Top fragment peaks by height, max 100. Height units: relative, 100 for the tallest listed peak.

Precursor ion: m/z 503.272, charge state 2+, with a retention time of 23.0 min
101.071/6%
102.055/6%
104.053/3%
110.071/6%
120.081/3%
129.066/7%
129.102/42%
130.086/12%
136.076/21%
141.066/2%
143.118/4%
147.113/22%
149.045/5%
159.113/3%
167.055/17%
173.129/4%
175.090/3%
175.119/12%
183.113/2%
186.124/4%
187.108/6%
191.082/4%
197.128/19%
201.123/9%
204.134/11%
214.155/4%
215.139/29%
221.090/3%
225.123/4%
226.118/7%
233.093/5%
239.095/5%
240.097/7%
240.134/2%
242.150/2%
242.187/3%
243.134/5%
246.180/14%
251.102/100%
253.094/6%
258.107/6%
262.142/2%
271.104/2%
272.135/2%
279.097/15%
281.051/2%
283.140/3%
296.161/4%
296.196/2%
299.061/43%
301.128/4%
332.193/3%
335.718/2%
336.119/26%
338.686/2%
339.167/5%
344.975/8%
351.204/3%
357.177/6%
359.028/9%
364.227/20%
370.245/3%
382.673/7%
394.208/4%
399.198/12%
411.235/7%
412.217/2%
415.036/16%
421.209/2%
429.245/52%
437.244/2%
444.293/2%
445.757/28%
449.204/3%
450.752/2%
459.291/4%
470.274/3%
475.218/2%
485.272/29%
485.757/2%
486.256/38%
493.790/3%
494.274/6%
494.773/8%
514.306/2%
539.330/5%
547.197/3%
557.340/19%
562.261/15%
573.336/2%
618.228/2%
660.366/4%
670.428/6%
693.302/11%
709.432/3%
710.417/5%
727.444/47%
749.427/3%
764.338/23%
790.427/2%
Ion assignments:
m/z 101.07: immonium Q
m/z 129.10: y1-H2O
m/z 130.09: y1-NH3
m/z 136.08: immonium Y
m/z 147.11: y1
m/z 186.12: y2-H2O
m/z 187.11: y2-NH3
m/z 204.13: y2
m/z 221.09: int. YG
m/z 226.12: int. PQ
m/z 242.19: int. LK
m/z 251.10: a2
m/z 279.10: b2
m/z 283.14: int. PQG
m/z 332.19: y3
m/z 335.72: y6 2+
m/z 336.12: b3
m/z 364.23: y7 2+
m/z 411.24: y4-H2O
m/z 412.22: y4-NH3
m/z 421.21: b8-H2O 2+
m/z 429.25: y4
m/z 437.24: y8-NH3 2+
m/z 445.76: y8 2+
m/z 449.20: b4
m/z 557.34: y5
m/z 670.43: y6
m/z 710.42: y7-NH3
m/z 727.44: y7
Possible peptides:
1. DYGLKPQGK	very high
Formula: C45H72N12O14
Matched intensity: 48%
Organism: Marchantia polymorpha
Neutral mass: 1004.529 Da

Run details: The sample was taken from Marchantia polymorpha. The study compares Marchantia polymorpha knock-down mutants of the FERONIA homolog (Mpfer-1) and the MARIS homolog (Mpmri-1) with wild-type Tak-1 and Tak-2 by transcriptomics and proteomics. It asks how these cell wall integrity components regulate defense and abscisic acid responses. Recorded for this sample: run type: fraction series; material: thallus with rhizoids; pooled conditions: Tak-1, Tak-2, Mpfer-1, Mpmri-1; extract: strong cation exchange fractionation; fraction: SCX fraction 7. Protein cleavage by trypsin. MS2 spectra: HCD, acquired on Q Exactive Plus.